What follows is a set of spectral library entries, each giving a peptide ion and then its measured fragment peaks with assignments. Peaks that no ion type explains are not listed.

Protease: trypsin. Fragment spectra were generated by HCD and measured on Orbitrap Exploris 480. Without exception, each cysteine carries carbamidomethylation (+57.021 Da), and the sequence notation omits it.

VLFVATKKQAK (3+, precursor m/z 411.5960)
101.07 = 0.18 "imm Q", 120.08 = 0.28 "imm F", 129.10 = 1.00 "y1-H2O", 130.09 = 0.25 "y1-NH3", 147.11 = 0.52 "y1", 185.16 = 0.39 "a2", 213.16 = 0.13 "b2", 387.74 = 0.13 "y7^2", 437.28 = 0.13 "y8^2", 501.81 = 0.08 "y9-H2O^2",
510.81 = 0.59 "y9^2", 567.36 = 0.26 "y10^2", 703.45 = 0.08 "y6", 774.48 = 0.29 "y7", 873.55 = 0.08 "y8"
Match confidence: 99%

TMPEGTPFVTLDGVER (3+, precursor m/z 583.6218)
104.05 = 0.11 "imm M", 120.08 = 1.00 "imm F", 175.12 = 0.09 "y1", 205.10 = 0.19 "a2", 233.10 = 0.08 "b2", 385.17 = 0.08 "int(PEGT)", 460.25 = 0.18 "y4", 575.28 = 0.32 "y5", 688.36 = 0.16 "y6", 789.41 = 0.25 "y7",
888.48 = 0.07 "y8", 1132.60 = 0.08 "y10"
Match confidence: 99%